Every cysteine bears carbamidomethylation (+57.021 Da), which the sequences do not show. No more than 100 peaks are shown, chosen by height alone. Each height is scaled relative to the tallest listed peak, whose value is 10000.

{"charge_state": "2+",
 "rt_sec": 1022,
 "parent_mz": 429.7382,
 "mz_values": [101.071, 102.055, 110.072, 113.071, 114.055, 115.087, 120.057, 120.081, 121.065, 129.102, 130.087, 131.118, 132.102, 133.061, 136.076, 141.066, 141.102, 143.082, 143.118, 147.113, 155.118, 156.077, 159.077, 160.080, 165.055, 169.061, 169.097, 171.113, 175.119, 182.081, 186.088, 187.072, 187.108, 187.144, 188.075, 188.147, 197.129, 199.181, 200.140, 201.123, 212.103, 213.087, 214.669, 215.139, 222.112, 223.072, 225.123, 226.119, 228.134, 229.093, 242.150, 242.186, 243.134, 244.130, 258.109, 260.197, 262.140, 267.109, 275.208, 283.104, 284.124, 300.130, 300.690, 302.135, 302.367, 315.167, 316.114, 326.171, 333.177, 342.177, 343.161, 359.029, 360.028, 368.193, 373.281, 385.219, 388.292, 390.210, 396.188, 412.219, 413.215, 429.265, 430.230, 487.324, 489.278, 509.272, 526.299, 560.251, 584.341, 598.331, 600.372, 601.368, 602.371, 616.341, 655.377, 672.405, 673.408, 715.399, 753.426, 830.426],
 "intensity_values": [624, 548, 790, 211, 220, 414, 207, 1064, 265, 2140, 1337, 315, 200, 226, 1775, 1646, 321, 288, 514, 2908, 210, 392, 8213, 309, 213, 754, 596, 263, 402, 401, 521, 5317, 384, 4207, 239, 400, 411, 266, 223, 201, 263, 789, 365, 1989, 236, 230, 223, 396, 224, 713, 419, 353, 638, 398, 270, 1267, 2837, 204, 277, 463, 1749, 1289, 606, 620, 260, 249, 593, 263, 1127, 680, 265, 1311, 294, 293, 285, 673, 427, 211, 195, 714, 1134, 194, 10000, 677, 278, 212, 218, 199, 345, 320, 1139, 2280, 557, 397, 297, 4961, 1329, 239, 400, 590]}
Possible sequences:
* DAANNILK | 0.99
Calculated monoisotopic mass: 857.4607 Da
Error: +1.4 ppm
Matched intensity: 41%
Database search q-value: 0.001
Source protein: Type 4 apparatus protein DotM (dotM, Q5ZYC7)
Position in protein: 238-245
Organism: Legionella pneumophila
Order not fixed by the main ion series: D1-A2
Fragment matches: 147.113 y1; 260.197 y2; 373.281 y3; 487.324 y4; 601.368 y5; 672.405 y6; 187.072 b2; 258.109 b3; 129.102 y1-H2O; 130.087 y1-NH3; 242.186 y2-H2O; 584.341 y5-NH3; 655.377 y6-NH3; 169.061 b2-H2O; 159.077 a2; 300.130 ANN internal; 342.177 NNI internal; 413.215 ANNI internal; 160.080 a2 13C; 188.075 b2 13C; 602.371 y5 13C; 673.408 y6 13C

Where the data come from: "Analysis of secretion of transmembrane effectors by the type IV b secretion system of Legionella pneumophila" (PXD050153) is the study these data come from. The sample was prepared from Legionella pneumophila. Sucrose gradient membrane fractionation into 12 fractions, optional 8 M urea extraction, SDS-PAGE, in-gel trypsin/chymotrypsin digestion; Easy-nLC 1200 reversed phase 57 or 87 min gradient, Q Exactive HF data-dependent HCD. Proteins were subjected to digestion with trypsin. Fragmented by HCD.